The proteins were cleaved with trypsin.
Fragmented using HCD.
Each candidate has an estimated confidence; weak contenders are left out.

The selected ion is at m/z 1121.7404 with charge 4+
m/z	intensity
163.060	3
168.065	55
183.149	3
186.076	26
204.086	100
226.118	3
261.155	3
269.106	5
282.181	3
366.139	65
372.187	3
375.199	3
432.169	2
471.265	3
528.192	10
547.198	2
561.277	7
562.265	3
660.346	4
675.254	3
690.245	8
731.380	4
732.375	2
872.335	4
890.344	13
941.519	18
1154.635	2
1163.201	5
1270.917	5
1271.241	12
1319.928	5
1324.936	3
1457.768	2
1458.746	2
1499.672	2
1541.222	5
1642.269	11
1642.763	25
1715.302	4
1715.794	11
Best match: MHYDQSQPPYYN[Glycan:HexNAc3Hex4Fuc1]VTAMNVPIAVWNGGK
P(correct): 0.90
Not ruled out: none close
Chemical formula: C193H291N39O79S2
Calculated mass: 4482.9394 Da
Precursor error: -1.5 ppm
Matched intensity: 90%
Bonds covered: 13 of 26
Ions assigned:
y3 +GGK	261.155
y4 +N	375.199
y5 +W	561.277
y6 +V	660.346
y7 +A	731.380
y9 +PI	941.519
y9(2+)	471.265
y11 +NV	1154.635
y14 +TAM	1457.768
b2 +MH	269.106
b3 +Y	432.169
b4 +D	547.198
b5 +Q	675.254
b7 +SQ	890.344
b7-H2O	872.335
HexNAc-2H2O	168.065
HexNAc-H2O	186.076
HexNAc	204.086
HexHexNAc	366.139
Hex2HexNAc	528.192
Y4(3+)	1270.917
Y1(2+)	1642.269
Y1+Fuc(2+)	1715.302
internal QP	226.118
internal PIA	282.181
Y4(3+)+i	1271.241
Y1(2+)+i	1642.763
Y1+Fuc(2+)+i	1715.794